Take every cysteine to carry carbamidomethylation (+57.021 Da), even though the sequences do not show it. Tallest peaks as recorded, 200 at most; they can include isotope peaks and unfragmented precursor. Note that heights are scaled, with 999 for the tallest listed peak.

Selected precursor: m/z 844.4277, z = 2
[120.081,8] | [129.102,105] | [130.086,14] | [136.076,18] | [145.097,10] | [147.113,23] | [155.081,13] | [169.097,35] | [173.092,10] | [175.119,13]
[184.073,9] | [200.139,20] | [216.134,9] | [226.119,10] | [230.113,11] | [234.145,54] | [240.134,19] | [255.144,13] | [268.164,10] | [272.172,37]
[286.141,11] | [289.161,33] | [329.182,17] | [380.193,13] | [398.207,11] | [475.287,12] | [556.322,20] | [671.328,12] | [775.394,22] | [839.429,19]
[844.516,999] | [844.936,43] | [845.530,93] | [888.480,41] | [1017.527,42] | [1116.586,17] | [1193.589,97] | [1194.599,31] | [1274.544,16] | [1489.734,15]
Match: AKEENVELNADQLSK (firm)
Modified residues: none | Elemental formula: C70H118N20O28 | Calculated monoisotopic mass: 1686.8424 Da | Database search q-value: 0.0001 | Protein match: WIBG Mago-binding domain-containing protein (PANT1444_LOCUS10309, A0A7S0HL36) | Location: 154-168 | Measured neutral mass: 1686.841 Da | Residues whose order the peaks leave open: A1-K2, E4-N5, N9-D11, Q12-L13
Assigned peaks: y1-H2O at 129.102, y2 at 234.145, y9 at 1017.527, y8 at 888.480, y1 at 147.113, y7 at 775.394, b2 at 200.139, b3 at 329.182, y10 at 1116.586, y1-NH3 at 130.086, b6 at 671.328, y4 at 475.287, y2-H2O at 216.134

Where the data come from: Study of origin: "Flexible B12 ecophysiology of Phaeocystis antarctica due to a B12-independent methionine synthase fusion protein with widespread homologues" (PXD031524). The sample was taken from Phaeocystis antarctica. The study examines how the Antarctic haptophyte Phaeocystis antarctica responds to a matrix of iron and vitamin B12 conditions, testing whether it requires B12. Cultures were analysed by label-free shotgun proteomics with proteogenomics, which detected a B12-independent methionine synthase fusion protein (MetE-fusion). Tryptic digests of culture proteins; trap and C18 reverse-phase nano-LC (140 min gradient) on a Q Exactive Orbitrap, data-dependent top-10 MS2, label-free. Digestion enzyme: trypsin. MS used: Q Exactive.